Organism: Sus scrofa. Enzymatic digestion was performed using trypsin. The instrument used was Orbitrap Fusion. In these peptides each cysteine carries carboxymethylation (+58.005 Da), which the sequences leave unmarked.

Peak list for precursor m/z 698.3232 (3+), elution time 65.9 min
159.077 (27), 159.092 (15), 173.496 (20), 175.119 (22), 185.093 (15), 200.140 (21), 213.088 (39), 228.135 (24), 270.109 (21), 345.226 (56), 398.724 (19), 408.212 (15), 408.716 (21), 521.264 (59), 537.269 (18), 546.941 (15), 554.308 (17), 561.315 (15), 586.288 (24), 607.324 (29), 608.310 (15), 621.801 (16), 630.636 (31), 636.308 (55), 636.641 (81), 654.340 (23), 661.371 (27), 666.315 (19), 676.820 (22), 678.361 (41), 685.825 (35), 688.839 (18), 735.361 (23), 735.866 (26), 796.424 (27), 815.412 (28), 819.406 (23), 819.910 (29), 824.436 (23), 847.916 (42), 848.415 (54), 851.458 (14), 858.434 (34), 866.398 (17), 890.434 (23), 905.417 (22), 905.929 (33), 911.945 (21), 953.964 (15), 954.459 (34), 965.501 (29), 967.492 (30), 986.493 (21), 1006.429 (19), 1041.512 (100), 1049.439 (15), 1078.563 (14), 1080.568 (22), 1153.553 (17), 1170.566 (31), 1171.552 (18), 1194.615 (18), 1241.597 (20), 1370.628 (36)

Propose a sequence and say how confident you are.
{"DAPDGPAVEAEPEHAFDGLR": 0.99}

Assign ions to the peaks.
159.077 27 a2
159.092 15 ?
173.496 20 ?
175.119 22 y1
185.093 15 ?
200.140 21 ?
213.088 39 ?
228.135 24 ?
270.109 21 internal PDG
345.226 56 y3
398.724 19 ?
408.212 15 y7 2+
408.716 21 ?
521.264 59 y9 2+
537.269 18 internal PDGPAV
546.941 15 ?
554.308 17 ?
561.315 15 ?
586.288 24 ?
607.324 29 y5
608.310 15 ?
621.801 16 ?
630.636 31 ?
636.308 55 y18 3+
636.641 81 y18 3+ 13C
654.340 23 ?
661.371 27 ?
666.315 19 ?
676.820 22 y12-H2O 2+
678.361 41 y6
685.825 35 y12 2+
688.839 18 ?
735.361 23 y13 2+
735.866 26 y13 2+ 13C
796.424 27 ?
815.412 28 y7
819.406 23 y15 2+
819.910 29 y15 2+ 13C
824.436 23 ?
847.916 42 y16 2+
848.415 54 y16 2+ 13C
851.458 14 ?
858.434 34 ?
866.398 17 ?
890.434 23 ?
905.417 22 y17 2+
905.929 33 ?
911.945 21 ?
953.964 15 y18 2+
954.459 34 y18 2+ 13C
965.501 29 ?
967.492 30 ?
986.493 21 ?
1006.429 19 ?
1041.512 100 y9
1049.439 15 ?
1078.563 14 ?
1080.568 22 ?
1153.553 17 y10-NH3
1170.566 31 y10
1171.552 18 ?
1194.615 18 ?
1241.597 20 y11
1370.628 36 y12